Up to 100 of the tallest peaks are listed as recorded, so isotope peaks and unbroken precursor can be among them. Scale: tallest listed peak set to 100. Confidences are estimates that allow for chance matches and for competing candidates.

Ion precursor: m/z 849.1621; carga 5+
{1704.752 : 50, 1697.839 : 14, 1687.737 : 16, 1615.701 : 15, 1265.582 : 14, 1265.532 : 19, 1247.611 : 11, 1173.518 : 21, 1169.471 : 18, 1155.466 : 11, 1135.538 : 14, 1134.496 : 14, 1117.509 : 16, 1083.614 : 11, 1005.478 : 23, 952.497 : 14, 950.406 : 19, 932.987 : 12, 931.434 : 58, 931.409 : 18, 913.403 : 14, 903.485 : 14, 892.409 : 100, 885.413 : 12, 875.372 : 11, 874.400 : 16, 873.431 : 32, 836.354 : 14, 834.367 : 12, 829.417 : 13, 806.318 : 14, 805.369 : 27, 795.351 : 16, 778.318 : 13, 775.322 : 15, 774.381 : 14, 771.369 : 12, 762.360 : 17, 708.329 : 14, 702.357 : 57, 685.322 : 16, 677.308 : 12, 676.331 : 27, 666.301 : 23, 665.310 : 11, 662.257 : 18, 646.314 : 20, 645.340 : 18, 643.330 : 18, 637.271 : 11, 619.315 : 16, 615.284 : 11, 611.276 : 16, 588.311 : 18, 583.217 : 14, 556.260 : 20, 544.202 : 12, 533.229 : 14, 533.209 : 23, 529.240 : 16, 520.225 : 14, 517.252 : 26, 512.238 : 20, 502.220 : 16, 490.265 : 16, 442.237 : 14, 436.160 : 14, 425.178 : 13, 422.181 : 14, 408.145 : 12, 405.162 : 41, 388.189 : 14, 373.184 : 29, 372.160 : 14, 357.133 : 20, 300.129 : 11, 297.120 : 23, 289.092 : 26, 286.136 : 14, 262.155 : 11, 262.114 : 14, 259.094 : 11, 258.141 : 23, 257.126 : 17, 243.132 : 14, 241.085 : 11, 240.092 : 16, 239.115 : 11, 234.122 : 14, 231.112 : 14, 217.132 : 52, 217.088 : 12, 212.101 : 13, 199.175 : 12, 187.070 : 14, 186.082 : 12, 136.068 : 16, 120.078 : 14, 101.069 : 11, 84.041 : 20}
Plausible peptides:
1. NFQQFFGDDSPFC(cam)QEGSPFQSSPFC(cam)QGGQGGNGGGQQQK [60%]
2. another sequence or form [40%]
Observed mass: 4240.774 Da
What each peak is:
702.357: y7
1704.752: y17
405.162: int(PFC(cam))
873.431: y9
258.141: y2-17
1265.532: b11-18
588.311: y5
645.340: y6
931.409: y19-17^2
1169.471: b10-17
685.322: y7-17
1117.509: y22-17^2
795.351: b6-17
1687.737: y17-17
372.160: b3-18
913.403: y10-17
120.078: immonium F
234.122: a2
262.114: b2
665.310: b5

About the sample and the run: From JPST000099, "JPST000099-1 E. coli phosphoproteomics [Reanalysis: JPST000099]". Sample: Escherichia coli. Sample conditions: extract: phosphopeptide enrichment. The protein sample was treated with trypsin for digestion. The mass spectrometer used for acquisition was TripleTOF 5600.